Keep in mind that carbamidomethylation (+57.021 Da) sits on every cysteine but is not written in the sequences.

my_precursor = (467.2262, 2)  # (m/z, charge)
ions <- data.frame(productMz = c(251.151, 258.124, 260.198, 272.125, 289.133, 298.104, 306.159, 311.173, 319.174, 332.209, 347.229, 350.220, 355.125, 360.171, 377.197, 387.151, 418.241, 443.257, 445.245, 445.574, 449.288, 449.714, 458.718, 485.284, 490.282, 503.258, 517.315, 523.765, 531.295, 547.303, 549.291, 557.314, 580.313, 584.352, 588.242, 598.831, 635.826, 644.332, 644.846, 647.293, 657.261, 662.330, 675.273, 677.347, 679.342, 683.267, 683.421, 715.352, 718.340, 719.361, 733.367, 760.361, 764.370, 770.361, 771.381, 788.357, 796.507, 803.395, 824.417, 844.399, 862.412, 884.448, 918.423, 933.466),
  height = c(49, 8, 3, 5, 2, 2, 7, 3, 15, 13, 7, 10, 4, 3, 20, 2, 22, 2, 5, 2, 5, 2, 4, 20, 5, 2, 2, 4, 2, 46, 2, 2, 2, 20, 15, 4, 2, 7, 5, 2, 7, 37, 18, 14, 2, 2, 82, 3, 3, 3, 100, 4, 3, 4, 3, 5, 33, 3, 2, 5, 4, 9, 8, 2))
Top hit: AEADGLAMR [99%]
Elemental formula: C37H64N12O14S
Calculated monoisotopic mass: 932.4386 Da
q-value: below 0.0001
Protein match: Ribonucleoside-diphosphate reductase (MXAN_5057, Q1D2B1)
Organism: Myxococcus xanthus
Order not fixed by the main ion series: M8-R9
Assignments: b3 (272.125); y2-NH3 (289.133); y2 (306.159); y3-NH3 (360.171); y3 (377.197); b4 (387.151); prec-NH3(2+) (458.718); y4 (490.282); y5 (547.303); y6 (662.330); y7-H2O (715.352); y7 (733.367); y8-H2O (844.399); y8 (862.412)
Looks chimeric with: HLVVPVNR (2+), giving b2 (251.151); b3 (350.220); b4 (449.288); y4 (485.284); y5 (584.352); y6 (683.421); y7 (796.507)

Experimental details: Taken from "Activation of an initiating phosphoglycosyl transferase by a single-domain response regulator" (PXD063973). The sample comes from Myxococcus xanthus DK 1622. Conditions of this sample: strain: DK1622 background; material: cells. enzyme=trypsin. Mass spectrometer Orbitrap Exploris 480, fragmentation HCD.